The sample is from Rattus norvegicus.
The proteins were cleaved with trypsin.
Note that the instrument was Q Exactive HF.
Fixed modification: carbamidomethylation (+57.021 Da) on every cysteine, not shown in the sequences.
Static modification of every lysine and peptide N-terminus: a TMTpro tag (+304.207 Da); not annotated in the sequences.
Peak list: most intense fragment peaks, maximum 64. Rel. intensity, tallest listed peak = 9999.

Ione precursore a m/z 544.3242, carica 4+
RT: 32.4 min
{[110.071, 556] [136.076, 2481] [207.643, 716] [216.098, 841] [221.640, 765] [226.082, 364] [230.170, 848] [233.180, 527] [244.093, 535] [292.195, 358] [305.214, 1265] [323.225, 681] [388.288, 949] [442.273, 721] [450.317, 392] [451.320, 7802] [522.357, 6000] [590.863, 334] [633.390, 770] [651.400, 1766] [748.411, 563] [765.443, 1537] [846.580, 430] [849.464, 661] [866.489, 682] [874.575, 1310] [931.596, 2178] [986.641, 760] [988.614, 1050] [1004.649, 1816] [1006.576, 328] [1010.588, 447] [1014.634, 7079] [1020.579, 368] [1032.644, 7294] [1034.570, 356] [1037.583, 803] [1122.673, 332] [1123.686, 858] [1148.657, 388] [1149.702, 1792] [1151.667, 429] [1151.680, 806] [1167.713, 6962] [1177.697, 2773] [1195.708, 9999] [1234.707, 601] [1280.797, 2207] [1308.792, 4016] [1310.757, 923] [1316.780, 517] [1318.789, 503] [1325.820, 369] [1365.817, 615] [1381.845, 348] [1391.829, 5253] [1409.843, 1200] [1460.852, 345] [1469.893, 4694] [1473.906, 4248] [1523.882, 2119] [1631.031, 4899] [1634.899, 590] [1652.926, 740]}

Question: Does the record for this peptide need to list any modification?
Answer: No, nothing to report.

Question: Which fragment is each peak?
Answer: 110.071 immonium H, 136.076 immonium Y, 216.098 int(TN), 221.640 b1++, 226.082 int(NE-H2O), 244.093 int(NE), 292.195 b2+++, 305.214 whole tag, 442.273 b1, 451.320 y1, 522.357 y2, 633.390 y3-H2O, 651.400 y3, 748.411 y4-NH3, 765.443 y4, 846.580 a2, 849.464 y5-NH3, 866.489 y5, 874.575 b2, 931.596 b3, 1004.649 a4, 1014.634 b4-H2O, 1032.644 b4, 1167.713 a5, 1177.697 b5-H2O, 1195.708 b5, 1280.797 a6, 1308.792 b6, 1381.845 a7, 1391.829 b7-H2O, 1409.843 b7, 1523.882 b8, 1652.926 b9

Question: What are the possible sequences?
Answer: HKGTYLTNEAK, firm

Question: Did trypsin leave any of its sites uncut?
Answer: 1 (after K2).